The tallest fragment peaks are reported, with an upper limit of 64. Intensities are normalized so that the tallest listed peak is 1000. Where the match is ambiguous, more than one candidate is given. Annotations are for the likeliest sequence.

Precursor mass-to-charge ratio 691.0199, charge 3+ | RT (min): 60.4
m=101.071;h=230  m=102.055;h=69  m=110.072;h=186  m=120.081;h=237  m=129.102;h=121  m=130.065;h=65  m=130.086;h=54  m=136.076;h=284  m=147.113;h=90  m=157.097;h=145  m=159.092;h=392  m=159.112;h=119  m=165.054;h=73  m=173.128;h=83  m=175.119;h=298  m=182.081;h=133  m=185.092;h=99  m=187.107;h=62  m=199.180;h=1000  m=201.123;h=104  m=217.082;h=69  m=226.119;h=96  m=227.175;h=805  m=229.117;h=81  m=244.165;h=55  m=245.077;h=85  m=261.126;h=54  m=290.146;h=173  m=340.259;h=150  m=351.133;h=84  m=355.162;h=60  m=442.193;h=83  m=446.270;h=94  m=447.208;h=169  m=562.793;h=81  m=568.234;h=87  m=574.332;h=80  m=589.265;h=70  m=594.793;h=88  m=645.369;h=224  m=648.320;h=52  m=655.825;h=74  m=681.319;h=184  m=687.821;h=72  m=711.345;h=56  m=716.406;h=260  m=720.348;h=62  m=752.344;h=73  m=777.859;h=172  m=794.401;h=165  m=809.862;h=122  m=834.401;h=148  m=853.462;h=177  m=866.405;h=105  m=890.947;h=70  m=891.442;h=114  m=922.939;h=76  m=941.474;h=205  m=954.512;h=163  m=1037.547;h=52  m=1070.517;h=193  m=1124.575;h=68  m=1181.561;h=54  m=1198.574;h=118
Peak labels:
mz,ion
175.119,y1 +R
446.270,y4 +SAL
574.332,y5 +Q
645.369,y6 +A
716.406,y7 +A
853.462,y8 +H
954.512,y9 +T
594.793,y11^2 +SM[Oxidation]
687.821,y13^2 +AD
752.344,y14^2 +E
809.862,y15^2 +D
866.405,y16^2 +L
922.939,y17^2 +I
227.175,b2 +II
340.259,b3 +I
1037.547,y10-CH4SO
1124.575,y11-CH4SO
562.793,y11-CH4SO^2
655.825,y13-CH4SO^2
720.348,y14-CH4SO^2
777.859,y15-CH4SO^2
834.401,y16-CH4SO^2
890.947,y17-CH4SO^2
199.180,a2
201.123,LD-CO internal
217.082,DE-CO internal
229.117,LD internal
245.077,DE internal
101.071,immonium Q
102.055,immonium E
110.072,immonium H
891.442,y17-CH4SO^2+i
Match: IIILDEADSM[Oxidation]THAAQSALR - very high
Mods: oxidation on M10; Theoretical neutral mass: 2070.0416 Da; Error: -1.8 ppm; Bonds covered: 13 of 18; Source protein: Replication factor C subunit 2 (Rfc37, Q9VX15); Residues whose order the peaks leave open: A7-D8, S9-M10, S16-L18

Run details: Origin (species): Drosophila melanogaster. Proteins were digested with trypsin. Recorded with HCD fragmentation (instrument: Q Exactive).